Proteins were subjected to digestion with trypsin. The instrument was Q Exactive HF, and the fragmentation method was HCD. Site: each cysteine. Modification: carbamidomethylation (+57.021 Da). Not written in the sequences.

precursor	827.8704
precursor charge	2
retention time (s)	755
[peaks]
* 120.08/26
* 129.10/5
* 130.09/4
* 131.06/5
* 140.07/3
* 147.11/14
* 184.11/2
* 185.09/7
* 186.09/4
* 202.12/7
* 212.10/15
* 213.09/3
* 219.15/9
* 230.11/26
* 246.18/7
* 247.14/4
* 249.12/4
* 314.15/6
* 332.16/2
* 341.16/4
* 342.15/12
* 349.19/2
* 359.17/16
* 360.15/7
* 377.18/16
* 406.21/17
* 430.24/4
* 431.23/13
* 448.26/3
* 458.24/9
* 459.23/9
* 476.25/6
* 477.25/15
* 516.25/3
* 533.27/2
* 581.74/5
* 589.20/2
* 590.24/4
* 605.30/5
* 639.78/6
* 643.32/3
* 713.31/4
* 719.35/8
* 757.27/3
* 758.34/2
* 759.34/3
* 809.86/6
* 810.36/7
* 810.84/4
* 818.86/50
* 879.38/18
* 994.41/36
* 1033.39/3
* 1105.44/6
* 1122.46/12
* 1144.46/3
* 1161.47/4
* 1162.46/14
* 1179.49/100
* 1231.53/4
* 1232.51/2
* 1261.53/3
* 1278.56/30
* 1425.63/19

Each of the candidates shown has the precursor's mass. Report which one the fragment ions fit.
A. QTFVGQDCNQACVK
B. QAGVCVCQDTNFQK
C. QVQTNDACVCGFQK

A
b and y ions matched to peaks: 19 for A, 1 for B and 1 for C.

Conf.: almost certain, 99%
Explained peaks:
imm. F	120.08
y_1-H2O	129.10
y_1-NH3	130.09
y_1	147.11
internal GQ	186.09
a_2	202.12
b_2-H2O	212.10
b_2-NH3	213.09
internal FV-CO	219.15
b_2	230.11
y_2	246.18
internal FV	247.14
internal TF	249.12
internal NQA	314.15
a_3	349.19
b_3-H2O	359.17
b_3-NH3	360.15
b_3	377.18
y_3	406.21
a_4	448.26
b_4-H2O	458.24
b_4-NH3	459.23
b_4	476.25
y_4	477.25
b_5-NH3	516.25
b_5	533.27
y_10-NH3++	581.74
y_10++	590.24
y_5	605.30
y_11++	639.78
b_6-H2O	643.32
y_12++	713.31
y_6	719.35
b_7-H2O	758.34
p-H2O++	818.86
y_7	879.38
y_8	994.41
y_9-NH3	1105.44
y_9	1122.46
b_10-NH3	1161.47
y_10-NH3	1162.46
y_10	1179.49
b_11-H2O	1231.53
b_11-NH3	1232.51
y_11-NH3	1261.53
y_11	1278.56
y_12	1425.63